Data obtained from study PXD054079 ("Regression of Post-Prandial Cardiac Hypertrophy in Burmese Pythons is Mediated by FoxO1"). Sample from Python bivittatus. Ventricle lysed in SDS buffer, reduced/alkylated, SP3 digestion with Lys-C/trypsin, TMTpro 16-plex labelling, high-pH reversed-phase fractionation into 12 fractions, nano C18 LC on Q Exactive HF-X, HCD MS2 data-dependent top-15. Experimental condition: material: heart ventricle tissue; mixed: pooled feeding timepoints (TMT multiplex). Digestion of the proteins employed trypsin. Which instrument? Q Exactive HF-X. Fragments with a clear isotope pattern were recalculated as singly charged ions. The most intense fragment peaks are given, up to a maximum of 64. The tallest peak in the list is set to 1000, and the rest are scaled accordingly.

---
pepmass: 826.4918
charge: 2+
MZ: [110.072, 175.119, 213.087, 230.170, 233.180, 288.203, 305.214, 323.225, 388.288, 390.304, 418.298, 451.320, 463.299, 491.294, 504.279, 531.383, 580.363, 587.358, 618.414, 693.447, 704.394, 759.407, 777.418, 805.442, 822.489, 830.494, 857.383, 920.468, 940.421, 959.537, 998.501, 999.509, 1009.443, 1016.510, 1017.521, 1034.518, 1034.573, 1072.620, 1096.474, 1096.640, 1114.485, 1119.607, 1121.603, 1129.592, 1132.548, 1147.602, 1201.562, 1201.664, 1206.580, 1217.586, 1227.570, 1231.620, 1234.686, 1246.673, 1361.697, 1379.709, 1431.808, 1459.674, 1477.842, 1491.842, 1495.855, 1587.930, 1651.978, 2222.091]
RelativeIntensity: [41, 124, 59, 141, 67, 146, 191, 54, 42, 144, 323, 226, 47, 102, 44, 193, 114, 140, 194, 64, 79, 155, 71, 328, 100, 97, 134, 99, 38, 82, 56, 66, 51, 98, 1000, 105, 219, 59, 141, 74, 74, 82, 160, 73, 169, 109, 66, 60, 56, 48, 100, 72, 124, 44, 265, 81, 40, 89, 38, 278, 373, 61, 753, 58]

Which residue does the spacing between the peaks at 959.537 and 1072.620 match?
A difference of 113.083 is observed; it matches leucine or isoleucine (L/I), residue mass 113.084.

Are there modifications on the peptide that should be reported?
Yes, the peptide is modified: a TMTpro tag on the N-terminus and a TMTpro tag on K9.

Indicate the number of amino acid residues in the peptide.
Length: 9 residues.

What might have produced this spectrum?
1) [TMTpro]-ILSPDEIEK[TMTpro]: 0.99

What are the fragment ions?
305.214: tag ion
390.304: a1
418.298: b1
451.320: y1
531.383: b2
580.363: y2
618.414: b3
693.447: y3
822.489: y4
830.494: b5
959.537: b6
1034.573: y6
1072.620: b7
1121.603: y7
1201.664: b8
1234.686: y8
1651.978: prec

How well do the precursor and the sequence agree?
Compared with the calculated m/z (826.4917), the error amounts to +0.1 ppm.